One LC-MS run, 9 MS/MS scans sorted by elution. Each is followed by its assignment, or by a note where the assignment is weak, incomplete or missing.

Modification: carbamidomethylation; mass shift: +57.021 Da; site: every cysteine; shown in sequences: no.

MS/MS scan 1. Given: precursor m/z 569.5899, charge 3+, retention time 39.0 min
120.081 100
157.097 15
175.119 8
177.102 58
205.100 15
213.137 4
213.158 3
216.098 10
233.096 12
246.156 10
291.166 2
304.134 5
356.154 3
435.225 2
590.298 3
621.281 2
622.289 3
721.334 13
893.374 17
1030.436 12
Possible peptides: {"GFNTASVHGDMSQEAR": "90%"}
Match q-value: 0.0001
Peaks accounted for:
175.119 y1
246.156 y2
590.298 y5
721.334 y6
893.374 y8
1030.436 y9
205.100 b2
177.102 a2
216.098 int NT
120.081 Imm-F

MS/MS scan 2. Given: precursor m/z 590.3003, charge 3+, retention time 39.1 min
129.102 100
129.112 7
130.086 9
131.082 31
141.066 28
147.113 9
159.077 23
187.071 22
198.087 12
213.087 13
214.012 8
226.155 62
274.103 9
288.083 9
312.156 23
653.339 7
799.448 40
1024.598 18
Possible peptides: {"ASGELDGDPKPFTHAVK": "90%"}
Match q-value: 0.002
Peaks accounted for:
147.113 y1
799.448 y7
1024.598 y9
159.077 b2
129.102 y1-H2O
130.086 y1-NH3
141.066 b2-H2O
198.087 b3-H2O
131.082 a2
274.103 int SGE
288.083 int DGD
653.339 int PFTHAV

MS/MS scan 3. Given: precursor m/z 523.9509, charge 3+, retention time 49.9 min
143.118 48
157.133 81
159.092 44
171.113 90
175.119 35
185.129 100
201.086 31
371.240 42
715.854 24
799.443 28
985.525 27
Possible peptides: {"IAVAETWENGKPVR": "90%"}
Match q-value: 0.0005
Peaks accounted for:
175.119 y1
371.240 y3
799.443 y7
985.525 y8
185.129 b2
157.133 a2
143.118 int AV-CO
171.113 int AV
201.086 int AE
159.092 Imm-W

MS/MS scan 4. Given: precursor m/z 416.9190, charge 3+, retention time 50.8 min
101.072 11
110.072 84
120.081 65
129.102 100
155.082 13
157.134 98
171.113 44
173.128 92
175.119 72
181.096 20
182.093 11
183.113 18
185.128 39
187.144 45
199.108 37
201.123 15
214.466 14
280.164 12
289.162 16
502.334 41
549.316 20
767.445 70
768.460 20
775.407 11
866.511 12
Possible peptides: {"LAPTVGAHTLLR": "90%"}
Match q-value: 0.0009
Peaks accounted for:
175.119 y1
502.334 y4
767.445 y7
866.511 y8
185.128 b2
157.134 a2
171.113 int PT-CO
173.128 int TV-CO
181.096 int PT-H2O
183.113 int TV-H2O
199.108 int PT
201.123 int TV
110.072 Imm-H

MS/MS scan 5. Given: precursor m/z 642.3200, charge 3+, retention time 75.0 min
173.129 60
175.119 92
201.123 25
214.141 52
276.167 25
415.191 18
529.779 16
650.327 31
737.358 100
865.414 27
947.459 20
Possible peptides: {"ESM[Oxidation]KGVLADIQSGAFAER": "90%"}
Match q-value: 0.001
Peaks accounted for:
175.119 y1
650.327 y6
737.358 y7
865.414 y8
947.459 b9

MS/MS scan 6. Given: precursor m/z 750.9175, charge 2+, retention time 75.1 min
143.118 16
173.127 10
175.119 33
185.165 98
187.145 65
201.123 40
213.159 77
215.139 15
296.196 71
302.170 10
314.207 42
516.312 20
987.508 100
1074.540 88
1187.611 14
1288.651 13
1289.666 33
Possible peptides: {"IVTISPTSADEIVR": "90%"}
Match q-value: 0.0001
Peaks accounted for:
175.119 y1
516.312 y4
987.508 y9
1074.540 y10
1187.611 y11
213.159 b2
314.207 b3
296.196 b3-H2O
185.165 a2
173.127 int VT-CO
187.145 int TI-CO
201.123 int VT
215.139 int TI
302.170 int TIS

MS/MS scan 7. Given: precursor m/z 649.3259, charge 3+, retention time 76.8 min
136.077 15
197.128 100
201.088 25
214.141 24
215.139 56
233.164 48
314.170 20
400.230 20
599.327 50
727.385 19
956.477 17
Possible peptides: {"FLAELEASESAAQAQGPRA": "60%"}
Peaks accounted for:
400.230 y4
599.327 y6
727.385 y7
956.477 y10
233.164 a2
314.170 int LAE

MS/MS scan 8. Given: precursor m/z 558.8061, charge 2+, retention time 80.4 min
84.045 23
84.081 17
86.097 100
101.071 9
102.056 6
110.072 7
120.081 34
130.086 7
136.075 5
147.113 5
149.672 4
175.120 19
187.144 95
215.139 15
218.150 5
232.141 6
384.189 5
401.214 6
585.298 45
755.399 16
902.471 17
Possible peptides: {"TIFGLPSPER": "99%"}
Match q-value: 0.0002
Peaks accounted for:
175.120 y1
401.214 y3
585.298 y5
755.399 y7
902.471 y8
215.139 b2
384.189 y3-NH3
187.144 a2
84.045 Imm-E-H2O
86.097 Imm-L/I
102.056 Imm-E
120.081 Imm-F

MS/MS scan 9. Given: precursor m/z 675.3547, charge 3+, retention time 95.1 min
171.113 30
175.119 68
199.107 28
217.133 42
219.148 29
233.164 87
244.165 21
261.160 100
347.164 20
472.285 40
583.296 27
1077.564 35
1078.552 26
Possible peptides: {"FLIFEAPEPEELHPVTR": "90%"}
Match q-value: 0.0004
Peaks accounted for:
175.119 y1
472.285 y4
1077.564 y9
261.160 b2
233.164 a2

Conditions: Source organism: Microbacterium sp. LEw-1055. Proteins separated by SDS-PAGE, bands sliced and digested with trypsin; peptides analysed by nanoLC-MS/MS on a Q Exactive HF with a 180-min gradient. Recorded for this sample: strain: Viu22. Proteolytic enzyme: trypsin. The instrument in this experiment was Q Exactive HF.